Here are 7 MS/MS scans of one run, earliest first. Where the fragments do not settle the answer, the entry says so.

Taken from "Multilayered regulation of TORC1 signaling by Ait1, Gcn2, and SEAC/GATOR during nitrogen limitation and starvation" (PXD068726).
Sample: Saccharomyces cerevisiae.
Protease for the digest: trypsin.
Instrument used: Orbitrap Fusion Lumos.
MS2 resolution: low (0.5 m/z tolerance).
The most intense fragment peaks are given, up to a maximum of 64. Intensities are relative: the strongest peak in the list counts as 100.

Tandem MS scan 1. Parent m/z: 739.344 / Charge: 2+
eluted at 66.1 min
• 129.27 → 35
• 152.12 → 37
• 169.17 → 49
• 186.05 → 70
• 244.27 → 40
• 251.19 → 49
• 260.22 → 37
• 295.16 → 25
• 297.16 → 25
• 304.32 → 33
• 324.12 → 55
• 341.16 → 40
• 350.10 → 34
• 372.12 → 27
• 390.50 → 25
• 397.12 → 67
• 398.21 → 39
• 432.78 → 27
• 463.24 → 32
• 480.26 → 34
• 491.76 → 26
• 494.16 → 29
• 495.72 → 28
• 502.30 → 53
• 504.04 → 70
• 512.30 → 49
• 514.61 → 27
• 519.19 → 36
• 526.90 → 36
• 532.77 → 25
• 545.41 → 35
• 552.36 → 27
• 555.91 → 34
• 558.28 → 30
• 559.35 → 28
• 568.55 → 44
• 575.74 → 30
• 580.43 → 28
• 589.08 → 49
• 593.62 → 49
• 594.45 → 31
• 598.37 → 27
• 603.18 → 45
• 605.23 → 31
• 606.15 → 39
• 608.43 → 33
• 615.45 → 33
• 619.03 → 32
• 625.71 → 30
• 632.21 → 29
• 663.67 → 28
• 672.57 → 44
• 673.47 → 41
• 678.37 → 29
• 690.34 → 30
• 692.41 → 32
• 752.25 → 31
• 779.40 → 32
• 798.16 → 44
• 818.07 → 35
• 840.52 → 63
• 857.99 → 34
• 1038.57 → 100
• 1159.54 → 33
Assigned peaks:
y2	260.22
y3	397.12
y4	512.30
y7	840.52
y9	1038.57
b2	186.05
b5-H2O	519.19
parent-H3PO4++	690.34
Rank 1: ANSS(+79.97)PTTNIDHLK (prob. 0.80); or ANS(+79.97)SPTTNIDHLK (prob. 0.15)
Protein match: Vacuolar protein sorting-associated protein 27 (VPS27, P40343)

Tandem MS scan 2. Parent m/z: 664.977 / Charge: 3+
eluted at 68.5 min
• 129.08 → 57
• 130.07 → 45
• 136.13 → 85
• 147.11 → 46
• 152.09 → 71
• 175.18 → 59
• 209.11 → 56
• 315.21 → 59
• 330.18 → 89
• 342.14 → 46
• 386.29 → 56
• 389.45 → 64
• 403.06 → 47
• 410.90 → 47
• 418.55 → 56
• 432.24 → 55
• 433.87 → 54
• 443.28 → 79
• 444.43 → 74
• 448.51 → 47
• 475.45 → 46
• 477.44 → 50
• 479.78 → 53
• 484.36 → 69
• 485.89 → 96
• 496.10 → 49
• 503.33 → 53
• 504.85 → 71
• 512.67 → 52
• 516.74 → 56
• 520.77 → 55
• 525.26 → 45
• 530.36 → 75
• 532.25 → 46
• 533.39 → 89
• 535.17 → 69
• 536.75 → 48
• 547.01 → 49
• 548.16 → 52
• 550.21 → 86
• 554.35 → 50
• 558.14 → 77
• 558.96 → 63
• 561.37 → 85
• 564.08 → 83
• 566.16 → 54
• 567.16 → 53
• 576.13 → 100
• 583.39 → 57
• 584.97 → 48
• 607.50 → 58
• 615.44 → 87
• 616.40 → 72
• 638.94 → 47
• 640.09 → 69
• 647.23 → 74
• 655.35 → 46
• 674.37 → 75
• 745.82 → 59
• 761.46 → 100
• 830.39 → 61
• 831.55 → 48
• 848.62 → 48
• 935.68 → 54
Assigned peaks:
y1	175.18
y5	561.37
y6	674.37
y7	761.46
y8	848.62
b3	315.21
a1	129.08
Rank 1: RASS(+79.97)SSNNSSSSSITTALR (prob. 0.20); or RASSS(+79.97)SNNSSSSSITTALR (prob. 0.20); or RASSSSNNS(+79.97)SSSSITTALR (prob. 0.20); or RASSSS(+79.97)NNSSSSSITTALR (prob. 0.20)

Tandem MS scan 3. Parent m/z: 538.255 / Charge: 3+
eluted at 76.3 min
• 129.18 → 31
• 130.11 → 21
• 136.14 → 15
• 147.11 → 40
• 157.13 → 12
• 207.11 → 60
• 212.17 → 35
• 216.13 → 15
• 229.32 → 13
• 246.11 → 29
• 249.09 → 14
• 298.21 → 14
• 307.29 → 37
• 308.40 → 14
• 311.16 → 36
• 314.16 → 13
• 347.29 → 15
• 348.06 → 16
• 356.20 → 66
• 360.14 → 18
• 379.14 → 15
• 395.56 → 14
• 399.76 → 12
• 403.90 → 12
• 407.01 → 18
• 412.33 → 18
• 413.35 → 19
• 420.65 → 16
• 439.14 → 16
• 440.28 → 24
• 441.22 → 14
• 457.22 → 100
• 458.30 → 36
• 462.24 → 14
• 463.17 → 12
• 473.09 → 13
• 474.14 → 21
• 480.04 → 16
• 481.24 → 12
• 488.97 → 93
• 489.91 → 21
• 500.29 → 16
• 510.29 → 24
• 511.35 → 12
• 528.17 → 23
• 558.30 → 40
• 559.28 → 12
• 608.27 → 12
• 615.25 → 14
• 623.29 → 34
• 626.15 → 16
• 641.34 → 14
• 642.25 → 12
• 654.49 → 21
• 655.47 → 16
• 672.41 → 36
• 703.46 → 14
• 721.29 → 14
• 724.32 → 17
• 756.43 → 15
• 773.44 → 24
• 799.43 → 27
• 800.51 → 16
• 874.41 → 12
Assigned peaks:
y1	147.11
y2	246.11
y3	360.14
y4	457.22
y5	558.30
y6	672.41
y7	773.44
y8	874.41
b5	626.15
b7++	420.65
b6-H2O	721.29
a2	207.11
b5-H3PO4 or b9++	528.17
y4 13C	458.30
y5 13C	559.28
Rank 1: SFS(+79.97)HSITTNTPNVK (prob. 0.55); or S(+79.97)FSHSITTNTPNVK (prob. 0.35); or SFSHS(+79.97)ITTNTPNVK (prob. 0.10)
Protein match: Transcriptional regulatory protein TOD6 (TOD6, P34219)

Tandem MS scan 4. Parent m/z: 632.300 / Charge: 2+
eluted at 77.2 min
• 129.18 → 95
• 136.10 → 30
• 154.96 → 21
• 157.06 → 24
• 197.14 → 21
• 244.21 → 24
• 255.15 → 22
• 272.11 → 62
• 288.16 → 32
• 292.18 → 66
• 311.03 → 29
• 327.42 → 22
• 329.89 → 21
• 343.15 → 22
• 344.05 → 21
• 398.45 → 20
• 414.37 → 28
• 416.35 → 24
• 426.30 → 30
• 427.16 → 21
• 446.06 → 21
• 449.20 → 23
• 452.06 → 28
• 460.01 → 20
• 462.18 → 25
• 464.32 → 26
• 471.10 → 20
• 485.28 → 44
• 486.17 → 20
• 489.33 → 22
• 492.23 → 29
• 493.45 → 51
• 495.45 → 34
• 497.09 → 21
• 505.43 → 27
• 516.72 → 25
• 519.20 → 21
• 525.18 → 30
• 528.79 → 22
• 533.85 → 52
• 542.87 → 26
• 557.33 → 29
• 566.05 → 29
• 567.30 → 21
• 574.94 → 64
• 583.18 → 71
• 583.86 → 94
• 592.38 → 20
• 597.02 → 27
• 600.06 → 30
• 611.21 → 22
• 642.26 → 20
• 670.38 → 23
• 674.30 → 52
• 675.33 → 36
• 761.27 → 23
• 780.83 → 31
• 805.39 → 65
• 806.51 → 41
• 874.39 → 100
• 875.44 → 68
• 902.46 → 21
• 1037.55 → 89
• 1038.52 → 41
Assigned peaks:
y2	272.11
y6	674.30
y7	805.39
b2	292.18
y1-H2O	157.06
y2-NH3	255.15
y8-H3PO4	874.39
y9-H3PO4	1037.55
b4-H3PO4	492.23
b6-NH3	761.27
parent-H3PO4++	583.18
Y immonium	136.10
y7 13C	806.51
y8-H3PO4 13C	875.44
y9-H3PO4 13C	1038.52
Rank 1: KYS(+79.97)MSTLTPR (prob. 0.98)
Formula: C51H87N14O19PS; Monoisotopic mass: 1262.5730 Da; Protein match: Vacuolar amino acid transporter 4 (AVT4, P50944)

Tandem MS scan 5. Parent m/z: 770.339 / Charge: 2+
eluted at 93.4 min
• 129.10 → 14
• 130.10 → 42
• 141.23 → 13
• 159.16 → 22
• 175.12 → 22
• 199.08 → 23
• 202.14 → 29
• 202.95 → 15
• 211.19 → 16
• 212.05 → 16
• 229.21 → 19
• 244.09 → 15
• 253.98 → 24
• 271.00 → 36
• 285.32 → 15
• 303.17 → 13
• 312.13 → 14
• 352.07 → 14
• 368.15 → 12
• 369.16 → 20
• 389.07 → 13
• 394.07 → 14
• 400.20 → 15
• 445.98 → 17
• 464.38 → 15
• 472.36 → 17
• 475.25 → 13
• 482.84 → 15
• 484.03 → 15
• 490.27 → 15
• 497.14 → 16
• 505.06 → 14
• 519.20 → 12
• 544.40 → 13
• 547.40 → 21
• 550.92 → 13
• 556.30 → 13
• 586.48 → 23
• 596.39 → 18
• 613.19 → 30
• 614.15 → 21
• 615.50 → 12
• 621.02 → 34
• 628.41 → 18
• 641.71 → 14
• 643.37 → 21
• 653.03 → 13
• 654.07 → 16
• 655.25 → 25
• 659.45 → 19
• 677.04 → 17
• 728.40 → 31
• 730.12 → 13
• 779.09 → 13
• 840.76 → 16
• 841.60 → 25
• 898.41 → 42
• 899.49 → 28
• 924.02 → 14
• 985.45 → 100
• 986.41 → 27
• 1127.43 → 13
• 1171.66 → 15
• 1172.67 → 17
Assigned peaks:
y1	175.12
y2	312.13
y5	613.19
y6	728.40
y7	841.60
y8	898.41
y9	985.45
y10	1171.66
y10++	586.48
b2	202.14
b3	369.16
y5-NH3	596.39
y11-H3PO4++	621.02
b3-H3PO4	271.00
b3-NH3	352.07
b5-H3PO4	544.40
W immonium	159.16
y8 13C	899.49
y9 13C	986.41
Rank 1: SNS(+79.97)WSGLDSTLHR (prob. 0.95)
Formula: C61H95N20O25P; Monoisotopic mass: 1538.6515 Da; Protein match: Spindle pole component BBP1 (BBP1, Q12365)

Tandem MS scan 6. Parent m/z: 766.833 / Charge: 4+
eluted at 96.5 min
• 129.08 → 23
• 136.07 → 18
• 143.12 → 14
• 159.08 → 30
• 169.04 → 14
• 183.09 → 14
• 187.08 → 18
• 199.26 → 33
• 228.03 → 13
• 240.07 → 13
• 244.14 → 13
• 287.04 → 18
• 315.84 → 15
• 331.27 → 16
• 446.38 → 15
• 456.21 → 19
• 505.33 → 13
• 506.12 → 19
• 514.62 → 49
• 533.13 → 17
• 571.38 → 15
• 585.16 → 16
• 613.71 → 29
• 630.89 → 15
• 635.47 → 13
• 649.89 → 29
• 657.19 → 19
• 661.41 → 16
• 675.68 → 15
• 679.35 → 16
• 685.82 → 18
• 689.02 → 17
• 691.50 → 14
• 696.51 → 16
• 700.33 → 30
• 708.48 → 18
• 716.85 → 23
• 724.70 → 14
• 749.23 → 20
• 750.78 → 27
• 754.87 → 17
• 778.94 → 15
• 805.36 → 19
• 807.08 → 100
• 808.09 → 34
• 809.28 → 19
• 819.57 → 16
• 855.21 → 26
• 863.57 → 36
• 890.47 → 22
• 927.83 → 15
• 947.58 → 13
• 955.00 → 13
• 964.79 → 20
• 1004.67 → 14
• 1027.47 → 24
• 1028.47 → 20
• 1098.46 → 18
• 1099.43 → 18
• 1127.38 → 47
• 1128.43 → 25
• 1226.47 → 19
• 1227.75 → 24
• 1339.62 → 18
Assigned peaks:
y6	661.41
y6++	331.27
y8	890.47
y9	1027.47
y10	1098.46
y12++	649.89
y13++	700.33
y16++	807.08
y17++	863.57
b9	1127.38
b10	1226.47
b11	1339.62
y2-H2O	244.14
a9	1099.43
b10++ or y18+++	613.71
b9 13C	1128.43
Rank 1: ERDS(+79.97)DEDEAVILGGVTAEAHNDNGNNSR (prob. 0.99)
Formula: C117H187N40O55P; Monoisotopic mass: 3063.2803 Da; Protein match: Silent chromatin protein ESC1 (ESC1, Q03661)

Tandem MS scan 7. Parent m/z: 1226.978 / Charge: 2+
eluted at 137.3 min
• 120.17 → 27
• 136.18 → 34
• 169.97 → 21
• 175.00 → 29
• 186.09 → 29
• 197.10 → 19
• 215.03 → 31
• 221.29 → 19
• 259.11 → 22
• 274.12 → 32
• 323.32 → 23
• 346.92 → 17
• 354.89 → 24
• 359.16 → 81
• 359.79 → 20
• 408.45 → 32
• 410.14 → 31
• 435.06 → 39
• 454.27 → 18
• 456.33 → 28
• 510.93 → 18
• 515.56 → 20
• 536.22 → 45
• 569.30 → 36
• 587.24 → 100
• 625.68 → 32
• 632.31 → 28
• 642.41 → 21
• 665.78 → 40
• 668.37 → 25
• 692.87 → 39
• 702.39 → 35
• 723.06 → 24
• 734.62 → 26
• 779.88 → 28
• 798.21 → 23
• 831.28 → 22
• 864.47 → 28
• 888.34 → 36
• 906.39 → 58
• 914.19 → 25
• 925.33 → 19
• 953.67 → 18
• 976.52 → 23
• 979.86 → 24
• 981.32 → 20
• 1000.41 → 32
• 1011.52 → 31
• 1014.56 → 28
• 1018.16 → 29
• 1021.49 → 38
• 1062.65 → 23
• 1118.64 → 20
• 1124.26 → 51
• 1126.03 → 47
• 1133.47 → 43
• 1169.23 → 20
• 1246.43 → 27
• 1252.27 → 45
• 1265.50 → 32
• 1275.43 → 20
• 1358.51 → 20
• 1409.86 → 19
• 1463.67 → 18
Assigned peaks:
y1	175.00
y3	359.16
y5	587.24
y6	702.39
y8	906.39
y9	1021.49
y11	1265.50
b2	259.11
y5-H2O	569.30
y7-H2O	831.28
y8-H2O	888.34
y10-NH3	1133.47
y13-H3PO4	1463.67
Rank 1: EENFEENS(+79.97)EDEDGFDLDALR (prob. 0.90)
Formula: C98H142N25O47P; Monoisotopic mass: 2451.9228 Da; Protein match: Protein SDA1 (SDA1, P53313)